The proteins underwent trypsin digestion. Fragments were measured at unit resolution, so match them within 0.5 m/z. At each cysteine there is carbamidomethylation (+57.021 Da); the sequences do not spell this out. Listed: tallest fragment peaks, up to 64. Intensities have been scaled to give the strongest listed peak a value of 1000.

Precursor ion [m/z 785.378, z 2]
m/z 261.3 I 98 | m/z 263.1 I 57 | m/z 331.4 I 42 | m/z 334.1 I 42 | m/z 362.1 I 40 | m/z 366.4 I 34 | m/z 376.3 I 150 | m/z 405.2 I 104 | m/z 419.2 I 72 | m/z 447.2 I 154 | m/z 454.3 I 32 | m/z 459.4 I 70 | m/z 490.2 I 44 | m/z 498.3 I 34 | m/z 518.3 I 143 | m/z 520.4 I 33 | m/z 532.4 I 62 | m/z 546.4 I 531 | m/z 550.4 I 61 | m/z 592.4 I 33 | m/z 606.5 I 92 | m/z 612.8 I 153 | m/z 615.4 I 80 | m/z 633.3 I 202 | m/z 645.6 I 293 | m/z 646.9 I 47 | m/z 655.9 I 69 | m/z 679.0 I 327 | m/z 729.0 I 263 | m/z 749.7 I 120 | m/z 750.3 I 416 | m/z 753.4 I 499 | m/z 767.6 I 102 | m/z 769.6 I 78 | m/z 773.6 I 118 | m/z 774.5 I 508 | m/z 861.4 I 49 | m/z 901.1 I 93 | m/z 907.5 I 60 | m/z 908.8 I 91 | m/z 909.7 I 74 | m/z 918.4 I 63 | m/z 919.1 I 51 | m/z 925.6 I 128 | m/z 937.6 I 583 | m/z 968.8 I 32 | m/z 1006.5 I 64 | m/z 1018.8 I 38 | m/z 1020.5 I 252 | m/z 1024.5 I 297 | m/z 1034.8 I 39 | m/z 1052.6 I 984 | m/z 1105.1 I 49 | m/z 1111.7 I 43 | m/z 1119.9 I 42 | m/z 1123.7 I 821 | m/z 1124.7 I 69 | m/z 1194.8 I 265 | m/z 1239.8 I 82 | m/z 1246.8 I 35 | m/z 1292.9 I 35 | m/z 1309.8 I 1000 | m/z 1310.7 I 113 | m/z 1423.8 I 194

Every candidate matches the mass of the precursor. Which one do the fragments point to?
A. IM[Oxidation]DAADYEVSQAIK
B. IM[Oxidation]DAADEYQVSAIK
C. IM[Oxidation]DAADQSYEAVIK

A = IM[Oxidation]DAADYEVSQAIK. Series b and y, matched ions: 21 for A, 18 for B and 14 for C.

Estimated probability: 0.99
Annotated peaks: 331.4: y3, 459.4: y4, 546.4: y5, 645.6: y6, 774.5: y7, 937.6: y8, 1052.6: y9, 1123.7: y10, 1194.8: y11, 1309.8: y12, 729.0: y13++, 261.3: b2, 376.3: b3, 447.2: b4, 518.3: b5, 633.3: b6, 925.6: b8, 1024.5: b9, 1111.7: b10, 1239.8: b11, 1310.7: b12, 1423.8: b13, 615.4: b6-H2O, 907.5: b8-H2O, 1006.5: b9-H2O, 419.2: a4, 1124.7: y10 isotope